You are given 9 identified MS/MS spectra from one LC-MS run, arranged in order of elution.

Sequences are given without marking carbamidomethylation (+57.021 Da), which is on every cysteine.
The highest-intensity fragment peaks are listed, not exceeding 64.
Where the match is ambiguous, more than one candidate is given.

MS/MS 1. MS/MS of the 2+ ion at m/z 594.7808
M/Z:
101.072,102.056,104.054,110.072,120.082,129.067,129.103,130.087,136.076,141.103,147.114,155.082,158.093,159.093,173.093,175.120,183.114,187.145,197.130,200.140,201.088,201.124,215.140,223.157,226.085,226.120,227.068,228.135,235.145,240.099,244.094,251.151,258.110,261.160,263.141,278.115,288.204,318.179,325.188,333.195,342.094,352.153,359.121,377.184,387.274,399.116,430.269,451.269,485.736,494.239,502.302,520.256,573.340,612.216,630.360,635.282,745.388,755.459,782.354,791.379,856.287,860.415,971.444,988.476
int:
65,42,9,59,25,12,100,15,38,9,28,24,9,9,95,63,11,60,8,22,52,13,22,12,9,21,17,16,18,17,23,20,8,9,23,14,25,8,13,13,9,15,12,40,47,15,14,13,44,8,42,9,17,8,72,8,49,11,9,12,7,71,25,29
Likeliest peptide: AEQDDGADVLR - 0.99
Protein match: Protein transport protein SEC23 (SEC23, Q5A455); Species: Candida albicans; Measured neutral mass: 1187.547 Da
Labelled peaks: 173.093 (a2), 630.360 (y6), 860.415 (y8), 101.072 (imm(Q)), 175.120 (y1), 201.088 (b2), 745.388 (y7), 387.274 (y3), 485.736 (y9-H2O^2), 502.302 (y4), 102.056 (imm(E)), 988.476 (y9), 288.204 (y2), 971.444 (y9-NH3), 244.094 (int. DGA), 573.340 (y5), 359.121 (int. QDD), 158.093 (y1-NH3)

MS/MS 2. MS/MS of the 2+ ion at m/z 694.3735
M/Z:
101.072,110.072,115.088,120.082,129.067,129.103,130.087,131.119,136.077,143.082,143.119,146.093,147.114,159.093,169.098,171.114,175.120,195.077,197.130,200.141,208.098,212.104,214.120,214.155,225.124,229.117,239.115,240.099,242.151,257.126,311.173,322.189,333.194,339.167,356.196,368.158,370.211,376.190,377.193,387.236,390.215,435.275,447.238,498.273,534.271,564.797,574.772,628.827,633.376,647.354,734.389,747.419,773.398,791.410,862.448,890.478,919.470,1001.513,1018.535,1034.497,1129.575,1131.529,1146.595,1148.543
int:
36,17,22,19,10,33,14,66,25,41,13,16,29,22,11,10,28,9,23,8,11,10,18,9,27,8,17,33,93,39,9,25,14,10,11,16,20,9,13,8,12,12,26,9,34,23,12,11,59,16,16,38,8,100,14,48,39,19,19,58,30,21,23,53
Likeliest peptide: LQQQVGSLSGGWK - 0.99
Protein match: Elf1p (ELF1, A0A1D8PTY4); Species: Candida albicans; Measured neutral mass: 1386.732 Da
Labelled peaks: 791.410 (y8), 242.151 (b2), 890.478 (y9), 257.126 (int. QQ), 101.072 (imm(Q)), 534.271 (y5), 129.103 (y1-H2O), 1129.575 (y11-NH3), 147.114 (y1), 225.124 (b2-NH3), 447.238 (y4), 1146.595 (y11), 564.797 (y11-H2O^2), 159.093 (imm(W)), 370.211 (b3), 1001.513 (y10-NH3), 1018.535 (y10), 734.389 (y7), 647.354 (y6), 333.194 (y2), 130.087 (y1-NH3), 390.215 (y3), 628.827 (y12-H2O^2), 356.196 (int. QQV), 498.273 (b4), 214.155 (a2), 773.398 (y8-H2O)

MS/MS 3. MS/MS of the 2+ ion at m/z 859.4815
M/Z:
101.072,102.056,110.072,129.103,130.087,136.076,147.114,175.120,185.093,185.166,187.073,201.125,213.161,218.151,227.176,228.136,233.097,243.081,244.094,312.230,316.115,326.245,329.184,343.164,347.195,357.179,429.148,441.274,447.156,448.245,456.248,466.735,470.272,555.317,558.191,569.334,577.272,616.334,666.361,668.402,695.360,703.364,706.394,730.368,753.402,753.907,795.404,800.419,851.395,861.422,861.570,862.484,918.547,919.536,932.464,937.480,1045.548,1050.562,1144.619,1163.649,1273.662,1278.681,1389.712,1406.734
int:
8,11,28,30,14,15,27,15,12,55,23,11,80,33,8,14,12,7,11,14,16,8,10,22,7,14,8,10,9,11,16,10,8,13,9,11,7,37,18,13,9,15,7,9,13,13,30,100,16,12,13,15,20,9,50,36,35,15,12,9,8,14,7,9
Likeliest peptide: VLVQDLLHPSPATEAK - 0.99
Protein match: Small ribosomal subunit protein eS27 (RPS27, A0A1D8PTI7); Species: Candida albicans; Measured neutral mass: 1716.948 Da
Labelled peaks: 800.419 (y8), 213.161 (b2), 185.166 (a2), 616.334 (y6), 937.480 (y9), 218.151 (y2), 129.103 (y1-H2O), 110.072 (imm(H)), 147.114 (y1), 343.164 (int. VQD), 918.547 (b8), 456.248 (int. LVQD), 1050.562 (y10), 703.364 (y7), 130.087 (y1-NH3), 228.136 (int. VQ), 1278.681 (y12), 357.179 (int. QDL), 312.230 (b3), 753.907 (y14^2 isotope), 555.317 (b5), 753.402 (y14^2), 668.402 (b6), 185.093 (int. PS), 244.094 (int. QD), 201.125 (y2-NH3), 102.056 (imm(E)), 448.245 (y4), 329.184 (y3-H2O), 1406.734 (y13), 695.360 (y13-NH3^2), 1163.649 (y11), 227.176 (int. LL), 101.072 (imm(Q)), 347.195 (y3), 1389.712 (y13-NH3)
Likely also present: EMGEEVLHEYTQVR (2+), giving 175.120 (y1), 447.156 (b4), 666.361 (y5), 795.404 (y6), 932.464 (y7), 1045.548 (y8), 1144.619 (y9), 1273.662 (y10)

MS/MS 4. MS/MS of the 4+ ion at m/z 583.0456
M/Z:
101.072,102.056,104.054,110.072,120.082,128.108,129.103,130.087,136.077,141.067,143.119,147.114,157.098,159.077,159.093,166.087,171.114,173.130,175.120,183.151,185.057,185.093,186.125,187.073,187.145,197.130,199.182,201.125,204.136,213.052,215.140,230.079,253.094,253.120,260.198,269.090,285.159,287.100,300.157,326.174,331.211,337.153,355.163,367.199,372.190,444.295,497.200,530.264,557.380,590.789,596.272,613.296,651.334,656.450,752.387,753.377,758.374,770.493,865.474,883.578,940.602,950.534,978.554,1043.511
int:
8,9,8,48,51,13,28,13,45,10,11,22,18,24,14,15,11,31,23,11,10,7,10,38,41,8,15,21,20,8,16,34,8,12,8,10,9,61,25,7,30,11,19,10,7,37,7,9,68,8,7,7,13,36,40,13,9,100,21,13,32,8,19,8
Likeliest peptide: VTIGNAHDDLIHDAVLDYYGK - 0.90
Protein match: Protein transport protein SEC13 (SEC13, Q5AEF2); Species: Candida albicans; Measured neutral mass: 2328.153 Da
Labelled peaks: 110.072 (imm(H)), 136.077 (imm(Y)), 752.387 (y13-H2O^2), 173.130 (a2), 129.103 (y1-H2O), 147.114 (y1), 201.125 (b2), 204.136 (y2), 130.087 (y1-NH3), 186.125 (y2-H2O), 367.199 (y3), 530.264 (y4), 285.159 (int. IGN), 758.374 (y6), 590.789 (y10^2), 1043.511 (y9)

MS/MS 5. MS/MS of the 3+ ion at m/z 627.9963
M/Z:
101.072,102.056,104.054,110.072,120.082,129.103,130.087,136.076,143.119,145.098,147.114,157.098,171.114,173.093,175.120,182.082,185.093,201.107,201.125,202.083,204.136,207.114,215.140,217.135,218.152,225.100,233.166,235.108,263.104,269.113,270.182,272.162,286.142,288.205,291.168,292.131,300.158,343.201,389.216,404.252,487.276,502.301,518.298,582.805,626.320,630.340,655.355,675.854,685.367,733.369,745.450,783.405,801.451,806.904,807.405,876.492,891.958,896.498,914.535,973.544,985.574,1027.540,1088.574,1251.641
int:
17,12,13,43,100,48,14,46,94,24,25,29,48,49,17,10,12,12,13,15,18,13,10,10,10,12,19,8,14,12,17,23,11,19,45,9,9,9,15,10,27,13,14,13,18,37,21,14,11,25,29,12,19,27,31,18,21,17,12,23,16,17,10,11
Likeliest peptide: VGLFDVSHMLQHNISGK - 0.99
Protein match: Aminomethyltransferase (GCV1, A0A1D8PPW9); Species: Candida albicans; Measured neutral mass: 1880.967 Da
Labelled peaks: 120.082 (imm(F)), 143.119 (int. GL-CO), 171.114 (int. GL), 129.103 (a2), 291.168 (y3), 110.072 (imm(H)), 807.405 (y14^2 isotope), 157.098 (b2), 806.904 (y14^2), 733.369 (y13^2), 147.114 (y1), 891.958 (y16^2), 655.355 (y6), 626.320 (y11^2), 204.136 (y2), 101.072 (imm(Q)), 896.498 (y8), 1027.540 (y9), 270.182 (b3), 675.854 (y12^2), 130.087 (y1-NH3), 263.104 (int. FD), 518.298 (y5), 582.805 (y10^2), 201.125 (int. IS), 104.054 (imm(M)), 225.100 (int. SH), 1251.641 (y11), 404.252 (y4), 235.108 (int. FD-CO)
Likely also present: TAVALDAILNQK (2+), giving 173.093 (b2), 272.162 (b3), 343.201 (b4), 389.216 (y3), 502.301 (y4), 801.451 (y7), 914.535 (y8), 985.574 (y9)

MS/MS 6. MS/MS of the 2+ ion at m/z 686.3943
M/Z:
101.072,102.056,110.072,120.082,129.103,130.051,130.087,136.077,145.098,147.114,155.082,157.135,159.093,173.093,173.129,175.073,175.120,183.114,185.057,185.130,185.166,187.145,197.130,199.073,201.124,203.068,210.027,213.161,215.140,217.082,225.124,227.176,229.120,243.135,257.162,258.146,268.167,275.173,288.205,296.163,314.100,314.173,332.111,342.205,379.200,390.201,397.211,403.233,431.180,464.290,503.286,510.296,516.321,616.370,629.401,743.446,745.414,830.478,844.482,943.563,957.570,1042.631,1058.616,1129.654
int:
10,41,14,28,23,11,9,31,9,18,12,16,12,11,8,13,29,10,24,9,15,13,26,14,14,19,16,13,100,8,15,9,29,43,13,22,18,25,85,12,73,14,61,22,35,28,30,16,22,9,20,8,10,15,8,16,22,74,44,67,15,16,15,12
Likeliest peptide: ELATIVEIIDQK - 0.99
Protein match: Large ribosomal subunit protein eL14 (RPL14, A0A1D8PFL9); Species: Candida albicans; Measured neutral mass: 1370.774 Da
Labelled peaks: 215.140 (a2), 844.482 (y7), 243.135 (b2), 102.056 (a1), 397.211 (b4-H2O), 390.201 (y3), 275.173 (y2), 129.103 (y1-H2O), 342.205 (int. IVE), 258.146 (y2-NH3), 745.414 (y6), 503.286 (y4), 147.114 (y1), 957.570 (y8), 1058.616 (y9), 225.124 (b2-H2O), 616.370 (y5), 314.173 (b3), 257.162 (y2-H2O), 1129.654 (y10), 296.163 (b3-H2O), 101.072 (imm(Q)), 130.087 (y1-NH3), 510.296 (b5-H2O)
Likely also present: DSEVLSNLIDIR (2+), giving 175.120 (y1), 203.068 (b2), 288.205 (y2), 332.111 (b3), 403.233 (y3), 431.180 (b4), 516.321 (y4), 629.401 (y5), 743.446 (y6), 830.478 (y7), 943.563 (y8), 1042.631 (y9)

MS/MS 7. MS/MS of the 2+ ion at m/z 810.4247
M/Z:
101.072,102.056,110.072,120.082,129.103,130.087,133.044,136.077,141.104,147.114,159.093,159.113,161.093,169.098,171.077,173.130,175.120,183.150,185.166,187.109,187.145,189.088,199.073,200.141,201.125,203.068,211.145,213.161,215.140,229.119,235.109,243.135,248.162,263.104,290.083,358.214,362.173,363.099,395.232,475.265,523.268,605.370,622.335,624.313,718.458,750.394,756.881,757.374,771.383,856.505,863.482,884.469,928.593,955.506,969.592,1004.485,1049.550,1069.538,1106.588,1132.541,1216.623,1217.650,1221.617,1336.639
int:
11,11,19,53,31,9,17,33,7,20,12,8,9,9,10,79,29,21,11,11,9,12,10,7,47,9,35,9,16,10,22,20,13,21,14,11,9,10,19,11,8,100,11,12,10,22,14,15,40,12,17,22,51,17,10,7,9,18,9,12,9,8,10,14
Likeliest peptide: SLSDCEPIIPLFTK - 0.99
Protein match: asparagine synthase (glutamine-hydrolyzing) (ASN1, A0A1D8PIB2); Species: Candida albicans; Measured neutral mass: 1618.835 Da
Labelled peaks: 605.370 (y5), 173.130 (a2), 120.082 (imm(F)), 928.593 (y8), 201.125 (b2), 129.103 (y1-H2O), 147.114 (y1), 395.232 (y3), 133.044 (imm(C(cam))), 248.162 (y2), 102.056 (imm(E)), 358.214 (int. PLF), 718.458 (y6), 363.099 (int. SDC), 130.087 (y1-NH3)
Likely also present: TSTDFNAIFTSFNR (2+), giving 175.120 (y1), 189.088 (b2), 523.268 (y4), 624.313 (y5), 771.383 (y6), 884.469 (y7), 955.506 (y8), 1216.623 (y10)

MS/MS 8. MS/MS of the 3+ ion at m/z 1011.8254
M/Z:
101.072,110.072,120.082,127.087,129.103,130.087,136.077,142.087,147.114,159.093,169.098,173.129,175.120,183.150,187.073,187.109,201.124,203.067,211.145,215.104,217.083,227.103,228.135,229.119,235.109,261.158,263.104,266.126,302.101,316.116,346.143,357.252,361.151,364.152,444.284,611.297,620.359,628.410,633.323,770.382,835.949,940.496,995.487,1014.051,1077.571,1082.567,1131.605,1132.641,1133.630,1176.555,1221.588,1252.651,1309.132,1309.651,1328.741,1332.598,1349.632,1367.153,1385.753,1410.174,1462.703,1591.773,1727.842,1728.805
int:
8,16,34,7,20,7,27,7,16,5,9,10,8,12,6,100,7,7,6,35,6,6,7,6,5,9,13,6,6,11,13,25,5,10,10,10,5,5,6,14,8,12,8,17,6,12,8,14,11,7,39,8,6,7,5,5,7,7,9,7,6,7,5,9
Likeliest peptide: DVSDGENYTVLLHQLQPEYCDLSPLK - 0.90
Protein match: Fimbrin (SAC6, A0A1D8PPY8); Species: Candida albicans; Measured neutral mass: 3032.454 Da
Labelled peaks: 187.109 (a2), 1221.588 (y10), 215.104 (b2), 136.077 (imm(Y)), 357.252 (y3), 129.103 (y1-H2O), 147.114 (y1), 110.072 (imm(H)), 183.150 (int. PL-CO), 444.284 (y4), 611.297 (y10^2), 173.129 (int. TV-CO), 101.072 (imm(Q)), 995.487 (y8), 1410.174 (y24^2), 203.067 (int. SD), 1349.632 (y11), 201.124 (int. TV), 130.087 (y1-NH3), 1462.703 (y12), 229.119 (int. DL), 266.126 (int. HQ), 187.073 (int. GE), 1077.571 (y18^2), 1309.132 (y22^2), 211.145 (int. PL), 227.103 (int. PE), 302.101 (int. DGE), 1332.598 (y11-NH3), 1727.842 (y14)

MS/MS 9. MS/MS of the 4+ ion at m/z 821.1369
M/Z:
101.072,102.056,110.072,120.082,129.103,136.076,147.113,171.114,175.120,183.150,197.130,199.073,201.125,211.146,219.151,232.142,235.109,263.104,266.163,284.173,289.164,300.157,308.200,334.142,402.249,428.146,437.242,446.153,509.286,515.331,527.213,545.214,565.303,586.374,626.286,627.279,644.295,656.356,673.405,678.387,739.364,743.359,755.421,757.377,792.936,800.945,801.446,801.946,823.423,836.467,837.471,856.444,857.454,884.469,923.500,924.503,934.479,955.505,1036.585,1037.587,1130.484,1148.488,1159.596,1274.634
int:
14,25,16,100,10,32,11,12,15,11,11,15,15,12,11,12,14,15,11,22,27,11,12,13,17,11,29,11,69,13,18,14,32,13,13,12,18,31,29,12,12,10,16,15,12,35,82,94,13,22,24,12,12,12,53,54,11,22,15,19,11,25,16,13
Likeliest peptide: LGLSGGGDM[+15.9949]AGSEIADFVENADGFAEVFPQHK - 0.90
Protein match: P-type H(+)-exporting transporter (FOB64_000694, A0A8H6C633); Species: Candida albicans; Measured neutral mass: 3280.518 Da
Labelled peaks: 120.082 (imm(F)), 509.286 (y4), 656.356 (y5), 102.056 (imm(E)), 1148.488 (b13), 284.173 (y2), 955.505 (y8), 110.072 (imm(H)), 1159.596 (y10), 755.421 (y6), 101.072 (imm(Q)), 334.142 (int. ADF), 1274.634 (y11), 171.114 (b2), 884.469 (y7), 1130.484 (b13-H2O), 147.113 (y1), 300.157 (int. IAD), 266.163 (y2-H2O), 129.103 (y1-H2O)

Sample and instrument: This sample is of Candida albicans origin. Sample conditions: material: isolated mitochondria; extract: FASP trypsin digest. The protein sample was treated with trypsin for digestion. MS2 spectra: HCD, acquired on LTQ Orbitrap Elite.